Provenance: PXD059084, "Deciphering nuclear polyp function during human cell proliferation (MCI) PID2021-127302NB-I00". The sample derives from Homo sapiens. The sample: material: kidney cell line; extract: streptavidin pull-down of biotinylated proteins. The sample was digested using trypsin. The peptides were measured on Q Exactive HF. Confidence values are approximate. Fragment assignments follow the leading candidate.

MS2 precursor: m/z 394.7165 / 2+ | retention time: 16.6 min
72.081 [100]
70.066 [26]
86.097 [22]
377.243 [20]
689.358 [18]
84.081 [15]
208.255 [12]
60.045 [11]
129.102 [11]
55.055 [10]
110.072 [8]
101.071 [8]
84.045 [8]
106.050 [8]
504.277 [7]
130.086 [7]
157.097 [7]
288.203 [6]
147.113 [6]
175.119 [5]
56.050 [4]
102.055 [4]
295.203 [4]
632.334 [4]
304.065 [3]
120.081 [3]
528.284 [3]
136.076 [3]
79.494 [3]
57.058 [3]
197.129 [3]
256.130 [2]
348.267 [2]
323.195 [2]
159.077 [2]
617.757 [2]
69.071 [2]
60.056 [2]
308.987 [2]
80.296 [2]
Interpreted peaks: y1 175.119, y2 288.203, y4 504.277, y5 632.334, y6 689.358, b2 157.097, a2 129.102, immonium S 60.045, immonium V 72.081, immonium E-H2O 84.045, immonium L/I 86.097, immonium Q 101.071, immonium E 102.055
Possible peptides:
- VGQSEIR 0.98
Molecular formula: C32H57N11O12; Calculated monoisotopic mass: 787.4188 Da; Precursor mass error: -0.5 ppm; Cleavages seen: 5 of 6; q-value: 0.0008; Order taken from the database: S4-E5